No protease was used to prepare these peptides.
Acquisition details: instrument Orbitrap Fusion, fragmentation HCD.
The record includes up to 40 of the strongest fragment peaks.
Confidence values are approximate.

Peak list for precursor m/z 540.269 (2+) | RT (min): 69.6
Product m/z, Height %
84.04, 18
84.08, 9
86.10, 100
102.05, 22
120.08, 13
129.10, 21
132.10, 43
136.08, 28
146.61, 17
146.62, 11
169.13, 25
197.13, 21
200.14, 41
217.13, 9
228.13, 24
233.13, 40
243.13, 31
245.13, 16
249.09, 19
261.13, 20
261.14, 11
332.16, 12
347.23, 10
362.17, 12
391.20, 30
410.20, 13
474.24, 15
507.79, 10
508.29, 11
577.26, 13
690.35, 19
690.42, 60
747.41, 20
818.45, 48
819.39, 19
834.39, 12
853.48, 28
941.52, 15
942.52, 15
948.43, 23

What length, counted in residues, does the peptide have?
Residues: 9.

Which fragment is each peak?
y1 +I	132.10
y2 +E	261.14
b2 +TM(+15.99)	249.09
b3 +I	362.17
b5 +SQ	577.26
b6 +I	690.35
b7 +E	819.39
b8 +E	948.43
y2-H2O	243.13
Imm-E-H2O	84.04
Imm-L/I	86.10
Imm-E	102.05

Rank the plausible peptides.
1. TM(+15.99)ISQIEEI	99%
Further peaks fit a co-eluting peptide: NLYPFVKTV (2+), giving b2 228.13, y3 347.23, b3 391.20, y6 690.42, y7 853.48